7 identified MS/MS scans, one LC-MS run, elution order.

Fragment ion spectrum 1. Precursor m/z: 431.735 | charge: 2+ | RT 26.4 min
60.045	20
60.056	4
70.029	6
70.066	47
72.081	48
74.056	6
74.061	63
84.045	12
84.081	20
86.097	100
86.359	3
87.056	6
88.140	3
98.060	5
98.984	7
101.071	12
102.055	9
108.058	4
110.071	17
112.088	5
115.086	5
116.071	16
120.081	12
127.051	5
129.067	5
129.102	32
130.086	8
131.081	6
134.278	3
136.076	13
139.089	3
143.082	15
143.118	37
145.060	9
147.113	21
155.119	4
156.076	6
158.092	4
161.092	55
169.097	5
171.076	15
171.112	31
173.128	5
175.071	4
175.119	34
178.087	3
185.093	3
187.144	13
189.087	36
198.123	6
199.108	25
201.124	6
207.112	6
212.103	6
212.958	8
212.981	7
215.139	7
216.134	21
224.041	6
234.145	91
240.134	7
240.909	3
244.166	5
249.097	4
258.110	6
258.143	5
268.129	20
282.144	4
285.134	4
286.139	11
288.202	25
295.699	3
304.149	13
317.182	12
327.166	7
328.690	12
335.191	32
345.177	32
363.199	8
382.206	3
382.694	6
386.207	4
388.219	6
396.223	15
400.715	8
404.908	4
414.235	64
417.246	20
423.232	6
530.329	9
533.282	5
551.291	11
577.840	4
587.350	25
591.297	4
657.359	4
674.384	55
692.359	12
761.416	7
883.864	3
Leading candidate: TSSGLELR (firm)
Elemental formula: C35H63N11O14
Residues the ladder does not order: none
Ion assignments: 60.045 immonium S; 74.061 a(1); 84.045 immonium E-18; 86.097 immonium L/I; 102.055 immonium E; 112.088 immonium R-17; 158.092 y(1)-17; 161.092 a(2); 171.076 b(2)-18; 175.119 y(1); 189.087 b(2); 240.134 internal-SGL-18; 258.110 b(3)-18; 258.143 internal-SGL; 288.202 y(2); 328.690 y(6)-18(2+); 345.177 internal-SSGL; 417.246 y(3); 530.329 y(4); 587.350 y(5); 657.359 y(6)-17; 674.384 y(6); 761.416 y(7)

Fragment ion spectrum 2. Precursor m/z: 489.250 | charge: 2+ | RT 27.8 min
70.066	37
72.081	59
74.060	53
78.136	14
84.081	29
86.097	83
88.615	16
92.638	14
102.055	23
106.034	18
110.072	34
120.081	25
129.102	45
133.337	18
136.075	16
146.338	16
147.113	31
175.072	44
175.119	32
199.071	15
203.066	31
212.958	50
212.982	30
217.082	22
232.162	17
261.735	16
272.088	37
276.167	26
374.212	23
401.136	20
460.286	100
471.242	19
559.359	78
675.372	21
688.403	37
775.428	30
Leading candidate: DSSEVALTR (firm)
Elemental formula: C39H68N12O17
Residues the ladder does not order: D1-S2, A6-L7
Ion assignments: 72.081 immonium V; 74.060 immonium T; 86.097 immonium L/I; 102.055 immonium E; 175.072 a(2); 175.119 y(1); 199.071 internal-SE-18; 203.066 b(2); 217.082 internal-SE; 272.088 b(3)-18; 276.167 y(2); 401.136 b(4)-18; 460.286 y(4); 559.359 y(5); 688.403 y(6); 775.428 y(7)

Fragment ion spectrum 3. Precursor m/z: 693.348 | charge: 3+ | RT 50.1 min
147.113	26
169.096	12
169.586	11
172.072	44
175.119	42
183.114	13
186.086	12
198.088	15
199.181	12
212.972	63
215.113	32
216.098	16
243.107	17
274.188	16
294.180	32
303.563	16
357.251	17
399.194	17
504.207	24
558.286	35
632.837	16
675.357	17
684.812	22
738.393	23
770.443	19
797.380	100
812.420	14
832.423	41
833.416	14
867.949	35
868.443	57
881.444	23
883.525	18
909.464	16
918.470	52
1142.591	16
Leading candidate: GGGATALRPQEGSVPSGFDFK (good)
Elemental formula: C91H140N26O30
Residues the ladder does not order: L7-V14, P15-D19
Ion assignments: 147.113 y(1); 172.072 b(3); 186.086 internal-GGA; 215.113 a(4); 243.107 b(4); 294.180 y(2); 399.194 y(7)(2+); 504.207 internal-PSGFD; 797.380 y(7); 832.423 y(15)(2+); 867.949 y(16)(2+); 868.443 y(16)(2+) 13C; 909.464 y(17)-18(2+); 918.470 y(17)(2+)

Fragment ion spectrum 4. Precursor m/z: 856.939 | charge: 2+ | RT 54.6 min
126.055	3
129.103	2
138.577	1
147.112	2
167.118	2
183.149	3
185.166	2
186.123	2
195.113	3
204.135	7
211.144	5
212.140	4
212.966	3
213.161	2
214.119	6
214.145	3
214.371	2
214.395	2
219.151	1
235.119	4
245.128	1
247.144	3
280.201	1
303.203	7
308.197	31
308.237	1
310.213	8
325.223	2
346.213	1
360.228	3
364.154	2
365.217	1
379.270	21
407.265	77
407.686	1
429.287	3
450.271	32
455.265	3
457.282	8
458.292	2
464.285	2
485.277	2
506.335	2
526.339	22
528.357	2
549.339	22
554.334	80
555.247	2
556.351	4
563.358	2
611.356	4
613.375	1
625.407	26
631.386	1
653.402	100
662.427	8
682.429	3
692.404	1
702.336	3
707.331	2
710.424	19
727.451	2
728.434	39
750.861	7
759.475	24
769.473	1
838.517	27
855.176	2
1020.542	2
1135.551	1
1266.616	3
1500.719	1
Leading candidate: LVPHMDMSVVETQVK (good)
Elemental formula: C74H125N19O23S2
Residues the ladder does not order: L1-V2, M7-V14
Ion assignments: 129.103 y(1)-18; 147.112 y(1); 185.166 a(2); 213.161 b(2); 310.213 b(3); 457.282 y(4)-18; 702.336 y(12)(2+); 750.861 y(13)(2+); 1020.542 y(9); 1135.551 y(10); 1266.616 y(11); 1500.719 y(13)

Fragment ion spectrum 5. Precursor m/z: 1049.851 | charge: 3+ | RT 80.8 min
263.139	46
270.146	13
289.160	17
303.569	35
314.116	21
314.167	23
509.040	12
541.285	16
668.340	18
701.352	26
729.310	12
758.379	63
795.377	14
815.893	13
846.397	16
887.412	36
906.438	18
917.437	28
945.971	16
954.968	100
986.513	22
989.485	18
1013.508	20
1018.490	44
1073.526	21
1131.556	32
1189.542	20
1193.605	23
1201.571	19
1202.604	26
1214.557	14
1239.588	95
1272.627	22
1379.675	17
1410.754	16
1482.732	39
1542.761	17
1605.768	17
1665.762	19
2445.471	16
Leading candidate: KSDLFQEDLYPPTAGPDAALTAEEWLGGR (good)
Elemental formula: C141H211N35O47
Residues the ladder does not order: K1-Y10, P12-A14, G15-A18, E23-L26, G27-R29
Ion assignments: 289.160 y(3); 701.352 b(6)-18; 846.397 y(7); 906.438 y(18)(2+); 917.437 y(8); 945.971 y(19)-18(2+); 954.968 y(19)(2+); 1018.490 y(9); 1131.556 y(10); 1202.604 y(11); 1239.588 b(10); 1542.761 y(15); 1605.768 b(14)

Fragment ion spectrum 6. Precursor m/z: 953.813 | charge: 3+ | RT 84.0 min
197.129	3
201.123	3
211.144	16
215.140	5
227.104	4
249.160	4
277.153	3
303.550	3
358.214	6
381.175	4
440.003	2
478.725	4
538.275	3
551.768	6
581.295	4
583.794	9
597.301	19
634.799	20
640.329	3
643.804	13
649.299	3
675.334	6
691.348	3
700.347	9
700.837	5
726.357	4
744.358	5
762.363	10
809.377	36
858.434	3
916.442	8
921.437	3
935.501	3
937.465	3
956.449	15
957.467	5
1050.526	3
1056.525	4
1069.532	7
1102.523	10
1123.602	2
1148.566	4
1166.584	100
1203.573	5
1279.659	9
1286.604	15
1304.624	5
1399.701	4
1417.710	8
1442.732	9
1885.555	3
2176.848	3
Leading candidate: YPEATLSPGWTTLYLPLFPDGTYTR (firm)
Elemental formula: C136H195N29O39
Residues the ladder does not order: Y1-L6, P8-G9, P19-D20, G21-R25
Ion assignments: 197.129 internal-TL-18; 201.123 internal-LS; 211.144 internal-LP; 215.140 internal-TL; 227.104 internal-PE; 249.160 internal-LY-28; 277.153 internal-LY; 358.214 internal-PLF; 478.725 y(8)(2+); 583.794 y(10)(2+); 597.301 y(5); 640.329 y(11)(2+); 675.334 b(6); 744.358 b(7)-18; 762.363 b(7); 809.377 y(7); 916.442 b(9); 956.449 y(8); 1069.532 y(9); 1102.523 b(10); 1148.566 y(10)-18; 1166.584 y(10); 1203.573 b(11); 1279.659 y(11); 1286.604 b(12)-18; 1304.624 b(12); 1399.701 b(13)-18; 1417.710 b(13); 1442.732 y(12)

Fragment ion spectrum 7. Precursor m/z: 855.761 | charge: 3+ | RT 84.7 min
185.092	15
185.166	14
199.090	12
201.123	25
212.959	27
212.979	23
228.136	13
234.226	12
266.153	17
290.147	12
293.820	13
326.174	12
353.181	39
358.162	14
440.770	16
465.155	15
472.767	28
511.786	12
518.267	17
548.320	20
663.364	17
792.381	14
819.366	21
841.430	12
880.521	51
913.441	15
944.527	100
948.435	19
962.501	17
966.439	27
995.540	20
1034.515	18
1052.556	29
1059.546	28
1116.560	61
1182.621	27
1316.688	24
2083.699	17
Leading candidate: QWVEEFFPSVSLGDPALDM[Oxidation]LLR (good)
Elemental formula: C118H177N27O35S
Residues the ladder does not order: Q1-F6, P8-V10, S11-L12, P15-D18, M19-R22
Ion assignments: 266.153 y(4)-17(2+); 358.162 internal-VEE; 472.767 y(8)(2+); 548.320 y(4); 819.366 b(6); 880.521 y(8)-64; 944.527 y(8); 948.435 b(7)-18; 966.439 b(7); 1059.546 y(9); 1116.560 y(10); 1316.688 y(12)

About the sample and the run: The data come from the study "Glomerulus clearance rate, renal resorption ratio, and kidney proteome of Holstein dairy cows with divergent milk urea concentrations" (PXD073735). Organism: Bos taurus. The sample: strain: German Holstein; material: kidney cortex and medulla; medium: total mixed ration, 15% crude protein. Protease for the digest: trypsin. Note that the instrument was Q Exactive HF.